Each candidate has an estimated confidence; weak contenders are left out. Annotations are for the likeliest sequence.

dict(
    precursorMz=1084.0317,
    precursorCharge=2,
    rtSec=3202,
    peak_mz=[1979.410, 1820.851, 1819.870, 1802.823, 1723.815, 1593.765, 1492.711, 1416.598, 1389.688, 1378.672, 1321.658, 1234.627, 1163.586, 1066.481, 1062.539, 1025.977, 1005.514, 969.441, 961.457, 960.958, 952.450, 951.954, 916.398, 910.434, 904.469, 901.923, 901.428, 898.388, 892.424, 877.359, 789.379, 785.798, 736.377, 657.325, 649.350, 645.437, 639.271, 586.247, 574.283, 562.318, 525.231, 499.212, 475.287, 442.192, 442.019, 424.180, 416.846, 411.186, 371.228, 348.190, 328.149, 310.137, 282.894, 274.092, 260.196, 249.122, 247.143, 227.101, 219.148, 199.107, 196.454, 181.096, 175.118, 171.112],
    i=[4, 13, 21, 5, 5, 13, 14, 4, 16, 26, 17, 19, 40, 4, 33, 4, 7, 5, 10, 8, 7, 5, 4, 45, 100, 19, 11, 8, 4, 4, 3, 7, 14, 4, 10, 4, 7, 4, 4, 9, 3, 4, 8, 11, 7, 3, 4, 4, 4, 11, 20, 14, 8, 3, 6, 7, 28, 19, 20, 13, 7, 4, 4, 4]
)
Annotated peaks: 171.112 is int TP-CO, 181.096 is int TP-H2O, 199.107 is int TP, 219.148 is a2+, 227.101 is int PE, 247.143 is b2+, 249.122 is int FT, 260.196 is y2+, 310.137 is int TPE-H2O, 328.149 is int TPE, 348.190 is b3+, 371.228 is y3-NH3+, 442.192 is int PETN, 475.287 is y4+, 499.212 is int PETNG, 562.318 is y5+, 574.283 is b5+, 586.247 is int PETNGS, 649.350 is y6+, 657.325 is b6-H2O+, 736.377 is y7+, 789.379 is b7+, 901.428 is y19-H2O++, 901.923 is y19-NH3++, 904.469 is y9+, 910.434 is y19++, 916.398 is b9-NH3+, 951.954 is y20-H2O++, 952.450 is y20-NH3++, 960.958 is y20++, 961.457 is y20++ isotope, 1005.514 is y10+, 1025.977 is y21-NH3++, 1062.539 is y11+, 1163.586 is y12+, 1234.627 is y13+, 1321.658 is y14+, 1378.672 is y15+, 1492.711 is y16+, 1593.765 is y17+, 1802.823 is y19-NH3+, 1819.870 is y19+
Call: VFTPETNGSATGTPASSSSQLK (prob. 0.99)
Modified residues: none; Calculated mass: 2166.0441 Da; Error: +2.2 ppm; Protein's organism: Sparus aurata; Precursor neutral mass: 2166.049 Da

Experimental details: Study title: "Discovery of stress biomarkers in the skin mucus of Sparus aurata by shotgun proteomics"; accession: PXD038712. Organism(s): Sparus aurata. Experimental condition: material: skin mucus; treatment: hypoxia. The sample was digested using trypsin. The mass spectrometer used for acquisition was Q Exactive.